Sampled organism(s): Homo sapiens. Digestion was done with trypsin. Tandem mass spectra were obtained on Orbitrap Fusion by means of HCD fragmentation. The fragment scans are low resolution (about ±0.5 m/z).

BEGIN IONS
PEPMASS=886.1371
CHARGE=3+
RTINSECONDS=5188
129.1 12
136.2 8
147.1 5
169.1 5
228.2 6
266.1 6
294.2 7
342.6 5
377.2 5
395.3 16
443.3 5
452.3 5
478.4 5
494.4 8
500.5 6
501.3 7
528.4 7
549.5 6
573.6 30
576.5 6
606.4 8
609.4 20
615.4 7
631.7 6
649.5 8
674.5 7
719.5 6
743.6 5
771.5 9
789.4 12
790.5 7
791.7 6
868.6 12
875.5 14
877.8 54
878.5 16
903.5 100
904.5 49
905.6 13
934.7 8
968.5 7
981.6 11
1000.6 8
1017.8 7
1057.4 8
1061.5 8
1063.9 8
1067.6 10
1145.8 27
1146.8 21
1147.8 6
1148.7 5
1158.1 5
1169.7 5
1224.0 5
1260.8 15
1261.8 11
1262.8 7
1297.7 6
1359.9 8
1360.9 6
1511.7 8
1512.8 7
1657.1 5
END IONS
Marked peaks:
y1 147.1
y2 294.2
y4 478.4
y5 606.4
y6 719.5
y10 1145.8
y10(2+) 573.6
y11 1260.8
y12 1359.9
y16(2+) 877.8
y17(2+) 934.7
b5 528.4
b6 615.4
b8 789.4
b8(2+) 395.3
b9 903.5
b9(2+) 452.3
b10 1000.6
b11(2+) 549.5
b13 1297.7
b13(2+) 649.5
b15 1511.7
y16-H2O(2+) 868.6
a2 228.2
a9 875.5
a1 or y1-H2O 129.1
b8-H2O or y14-H2O(2+) 771.5
b8 isotope 790.5
b9 isotope 904.5
y10 isotope 1146.8
y11 isotope 1261.8
y12 isotope 1360.9
b15 isotope 1512.8
Plausible peptides:
1. RVNSASSSNPPAEVDPDTILKALFK (confidence 99%)
PTMs: none; Precursor error: +1.0 ppm; Intensity explained: 69%; Backbone bonds with an ion: 14 of 24; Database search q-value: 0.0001